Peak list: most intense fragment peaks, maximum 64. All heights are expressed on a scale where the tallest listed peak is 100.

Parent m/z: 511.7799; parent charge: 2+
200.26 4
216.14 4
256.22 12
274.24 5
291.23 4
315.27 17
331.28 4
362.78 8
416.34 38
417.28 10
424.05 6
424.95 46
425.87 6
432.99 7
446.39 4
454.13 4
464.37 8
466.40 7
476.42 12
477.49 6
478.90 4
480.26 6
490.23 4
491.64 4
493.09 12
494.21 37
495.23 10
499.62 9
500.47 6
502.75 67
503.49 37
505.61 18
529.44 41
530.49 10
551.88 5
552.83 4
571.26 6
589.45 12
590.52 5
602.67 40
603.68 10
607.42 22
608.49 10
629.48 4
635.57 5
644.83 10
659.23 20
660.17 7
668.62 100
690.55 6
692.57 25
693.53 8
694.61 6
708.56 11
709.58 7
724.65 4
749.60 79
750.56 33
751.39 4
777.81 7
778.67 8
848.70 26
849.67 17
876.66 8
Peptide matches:
1. SSVGYITPAK (secure)
Precursor error: +0.8 ppm; Matched intensity: 59%; Cleavages seen: 7 of 9; Precursor neutral mass: 1021.545 Da; Order not fixed by the main ion series: P8-A9
Annotated peaks:
200.26	y2-H2O
256.22	b3-H2O
274.24	b3
315.27	y3
331.28	b4
416.34	y4
417.28	y4 isotope
424.95	y8++
476.42	b5-H2O
494.21	b5
495.23	b5 isotope
502.75	prec-H2O++
529.44	y5
530.49	y5 isotope
589.45	b6-H2O
590.52	b6-H2O isotope
607.42	b6
608.49	b6 isotope
690.55	b7-H2O
692.57	y6
693.53	y6 isotope
708.56	b7
749.60	y7
750.56	y7 isotope
848.70	y8
849.67	y8 isotope
876.66	b9

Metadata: Taxon: Selaginella moellendorffii. Native extract in Tris/NaCl/NP40 buffer; SEC or triple-column ion exchange (PolyWax, PolyWax, PolyCAT) HPLC fractionation; SP3 or ultrafiltration buffer exchange, reduction/alkylation, trypsin digest, C18 desalting; 75 min data-dependent LC-MS/MS on Orbitrap Fusion/Lumos. Experimental condition: run type: fraction series; material: green tissue; extract: native protein extract, size exclusion chromatography; fraction: SEC fraction 30. Proteins were subjected to digestion with trypsin. Which instrument? Orbitrap Fusion Lumos. Fragment masses are of low resolution, good to about 0.5 m/z.